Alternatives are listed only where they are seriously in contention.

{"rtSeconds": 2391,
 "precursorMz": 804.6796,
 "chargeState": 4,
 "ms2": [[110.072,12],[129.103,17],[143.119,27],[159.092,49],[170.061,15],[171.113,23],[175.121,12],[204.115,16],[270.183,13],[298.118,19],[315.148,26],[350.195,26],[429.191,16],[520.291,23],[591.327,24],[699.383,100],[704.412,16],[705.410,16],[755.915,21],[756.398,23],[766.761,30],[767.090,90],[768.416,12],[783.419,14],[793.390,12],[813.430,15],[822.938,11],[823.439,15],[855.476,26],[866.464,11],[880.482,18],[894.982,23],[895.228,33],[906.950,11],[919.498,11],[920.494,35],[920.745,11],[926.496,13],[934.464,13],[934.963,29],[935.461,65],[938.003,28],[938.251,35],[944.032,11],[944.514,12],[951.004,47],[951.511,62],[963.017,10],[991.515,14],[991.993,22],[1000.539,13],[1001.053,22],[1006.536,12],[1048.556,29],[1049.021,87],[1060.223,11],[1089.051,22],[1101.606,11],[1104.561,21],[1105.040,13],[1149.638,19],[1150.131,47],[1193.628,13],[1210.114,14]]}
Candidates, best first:
- GGAEWLADQLHGKGNIILMDGLAGVPAENIR: 60%
Observed mass: 3214.689 Da
Fragment assignments: {"110.072": "H immonium", "159.092": "W immonium", "175.121": "y1", "350.195": "y6^2+", "699.383": "y6", "855.476": "y8", "1089.051": "b21^2+", "1193.628": "y12-H2O"}

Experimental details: This sample is of Acididesulfobacillus acetoxydans origin. enzyme=trypsin. Spectra were recorded on Orbitrap Exploris 480 using HCD fragmentation.